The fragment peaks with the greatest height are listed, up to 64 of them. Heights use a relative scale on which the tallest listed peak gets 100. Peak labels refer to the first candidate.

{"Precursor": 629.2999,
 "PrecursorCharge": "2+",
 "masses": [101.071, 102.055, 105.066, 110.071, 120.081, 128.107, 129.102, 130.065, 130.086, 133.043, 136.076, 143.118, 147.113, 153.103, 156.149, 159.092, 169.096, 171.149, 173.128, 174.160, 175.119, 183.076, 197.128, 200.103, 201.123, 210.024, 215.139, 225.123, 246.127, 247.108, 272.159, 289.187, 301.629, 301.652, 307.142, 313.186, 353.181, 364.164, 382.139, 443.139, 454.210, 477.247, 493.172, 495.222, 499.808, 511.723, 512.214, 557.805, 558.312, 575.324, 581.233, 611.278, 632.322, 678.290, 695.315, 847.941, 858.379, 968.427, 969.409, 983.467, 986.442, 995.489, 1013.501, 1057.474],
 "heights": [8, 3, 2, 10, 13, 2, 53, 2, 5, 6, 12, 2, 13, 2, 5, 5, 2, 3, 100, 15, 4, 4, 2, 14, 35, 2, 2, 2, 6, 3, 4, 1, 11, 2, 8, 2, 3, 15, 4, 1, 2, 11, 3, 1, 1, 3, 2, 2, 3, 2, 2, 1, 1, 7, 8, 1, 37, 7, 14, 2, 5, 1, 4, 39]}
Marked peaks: 147.113 = y1 +K, 307.142 = y2 +C[Carbamidomethyl], 364.164 = y3 +G, 477.247 = y4 +L, 695.315 = y5 +W[Dioxidation], 858.379 = y6 +Y, 986.442 = y7 +Q, 1057.474 = y8 +A, 201.123 = b2 +SI, 272.159 = b3 +A, 129.102 = y1-H2O, 130.086 = y1-NH3, 678.290 = y5-NH3, 969.409 = y7-NH3, 173.128 = a2, 200.103 = int. AQ, 313.186 = int. IAQ, 382.139 = int. YW[Dioxidation], 495.222 = int. YW[Dioxidation]L, 581.233 = int. AQYW[Dioxidation], 101.071 = imm Q, 133.043 = imm C(cam), 136.076 = imm Y, 159.092 = imm W
First choice: SIAQYW[Dioxidation]LGC[Carbamidomethyl]K (0.90)
PTMs: dioxidation on W6 and carbamidomethylation on C9; Theoretical neutral mass: 1256.5860 Da; Matched intensity: 74%; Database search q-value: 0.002; Precursor neutral mass: 1256.585 Da

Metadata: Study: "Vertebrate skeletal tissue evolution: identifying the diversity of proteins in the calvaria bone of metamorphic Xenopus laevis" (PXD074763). Organism of origin: Xenopus laevis. Experimental condition: material: calvaria bone (frontoparietal); time: stage NF60 (metamorphic tadpole). The digest was prepared with trypsin. MS instrument: Q Exactive HF-X. The peak lists were processed by MaxQuant, which moves fragments of known charge to their 1+ m/z.